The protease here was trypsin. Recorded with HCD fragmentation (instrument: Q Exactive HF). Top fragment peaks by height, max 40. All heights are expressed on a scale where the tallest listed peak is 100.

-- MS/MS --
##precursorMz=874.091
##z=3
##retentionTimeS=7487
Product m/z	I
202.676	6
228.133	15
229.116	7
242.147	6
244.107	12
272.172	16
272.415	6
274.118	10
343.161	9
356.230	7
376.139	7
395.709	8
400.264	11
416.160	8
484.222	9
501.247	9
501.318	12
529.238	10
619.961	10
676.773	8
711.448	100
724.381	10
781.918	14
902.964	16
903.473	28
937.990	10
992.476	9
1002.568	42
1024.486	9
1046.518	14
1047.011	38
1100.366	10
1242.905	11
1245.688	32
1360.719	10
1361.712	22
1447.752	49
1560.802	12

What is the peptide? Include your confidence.
* GGLDWCNAGWLSDGSVQYPITKPR - 0.99

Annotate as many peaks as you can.
* 228.133 = b3
* 229.116 = internal LD
* 244.107 = internal GW
* 272.172 = y2
* 343.161 = b4
* 356.230 = y6++
* 400.264 = y3
* 501.247 = a5
* 501.318 = y4
* 529.238 = b5
* 711.448 = y6
* 724.381 = y13++
* 937.990 = y17++
* 1002.568 = y8
* 1046.518 = y19++
* 1245.688 = y11
* 1360.719 = y12
* 1447.752 = y13

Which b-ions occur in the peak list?
b3, b4 and b5.

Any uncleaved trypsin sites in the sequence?
Zero missed sites.

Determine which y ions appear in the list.
y2, y3, y4, y6, y8, y11, y12, y13, y17 and y19.

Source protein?
Hyaluronan and proteoglycan link protein 1 (HAPLN1, P10915), residues 200 to 223.